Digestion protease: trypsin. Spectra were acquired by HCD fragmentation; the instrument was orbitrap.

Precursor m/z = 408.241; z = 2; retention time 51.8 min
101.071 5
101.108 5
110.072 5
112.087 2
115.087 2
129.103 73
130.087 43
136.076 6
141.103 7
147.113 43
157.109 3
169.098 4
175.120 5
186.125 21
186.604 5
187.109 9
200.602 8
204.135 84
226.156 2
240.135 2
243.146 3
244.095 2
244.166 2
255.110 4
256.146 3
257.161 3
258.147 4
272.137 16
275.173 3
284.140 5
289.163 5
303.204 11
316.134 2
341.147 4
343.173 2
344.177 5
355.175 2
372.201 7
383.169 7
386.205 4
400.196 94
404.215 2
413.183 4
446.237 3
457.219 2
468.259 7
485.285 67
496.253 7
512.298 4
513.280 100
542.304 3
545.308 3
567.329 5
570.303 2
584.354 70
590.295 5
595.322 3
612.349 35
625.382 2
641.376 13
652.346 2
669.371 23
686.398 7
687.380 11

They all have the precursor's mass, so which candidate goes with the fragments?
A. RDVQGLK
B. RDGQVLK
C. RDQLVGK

Which one? C, RDQLVGK. Count the b and y ions that match: 3 for A, 5 for B and 8 for C.

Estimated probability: 99%
Peak labels: 101.071 imm. Q, 101.108 imm. K, 112.087 imm. R-NH3, 129.103 y1-H2O, 130.087 y1-NH3, 147.113 y1, 186.125 y2-H2O, 187.109 y2-NH3, 204.135 y2, 244.095 int(DQ), 255.110 b2-NH3, 272.137 b2, 303.204 y3, 372.201 a3, 383.169 b3-NH3, 400.196 b3, 485.285 a4, 496.253 b4-NH3, 513.280 b4, 584.354 a5, 595.322 b5-NH3, 612.349 b5, 641.376 a6, 652.346 b6-NH3, 669.371 b6